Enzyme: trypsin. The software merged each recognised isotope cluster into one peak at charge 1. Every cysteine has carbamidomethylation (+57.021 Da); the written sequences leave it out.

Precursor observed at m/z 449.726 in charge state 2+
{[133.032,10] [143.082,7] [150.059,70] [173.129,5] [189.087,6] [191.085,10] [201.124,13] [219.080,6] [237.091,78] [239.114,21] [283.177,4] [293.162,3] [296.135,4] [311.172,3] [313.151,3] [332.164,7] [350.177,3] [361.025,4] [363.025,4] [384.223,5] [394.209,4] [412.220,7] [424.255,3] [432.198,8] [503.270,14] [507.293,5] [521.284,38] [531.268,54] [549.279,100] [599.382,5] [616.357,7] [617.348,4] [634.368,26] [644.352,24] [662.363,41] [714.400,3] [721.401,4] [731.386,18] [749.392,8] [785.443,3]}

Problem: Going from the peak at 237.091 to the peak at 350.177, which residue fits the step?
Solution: The gap amounts to 113.086; the matching residue is leucine or isoleucine (L/I) at residue mass 113.084.

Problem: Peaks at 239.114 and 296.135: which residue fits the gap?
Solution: Here the gap is 57.021, a match for glycine (G) with its residue mass of 57.021.

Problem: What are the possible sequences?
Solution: HTGPGVLSM
Match confidence: 0.99

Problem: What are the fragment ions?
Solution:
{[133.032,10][none] [143.082,7][none] [150.059,70][y1] [173.129,5][int(LS-CO)] [189.087,6][none] [191.085,10][none] [201.124,13][int(LS)] [219.080,6][y2-H2O] [237.091,78][y2] [239.114,21][b2] [283.177,4][none] [293.162,3][none] [296.135,4][b3] [311.172,3][int(GPGV)] [313.151,3][int(TGPG)] [332.164,7][y3-H2O] [350.177,3][y3] [361.025,4][none] [363.025,4][none] [384.223,5][none] [394.209,4][none] [412.220,7][none] [424.255,3][none] [432.198,8][b5-H2O] [503.270,14][none] [507.293,5][none] [521.284,38][a6] [531.268,54][b6-H2O] [549.279,100][b6] [599.382,5][none] [616.357,7][none] [617.348,4][none] [634.368,26][a7] [644.352,24][b7-H2O] [662.363,41][b7] [714.400,3][none] [721.401,4][a8] [731.386,18][b8-H2O] [749.392,8][b8] [785.443,3][none]}

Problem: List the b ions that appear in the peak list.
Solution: b2, b3, b6, b7 and b8.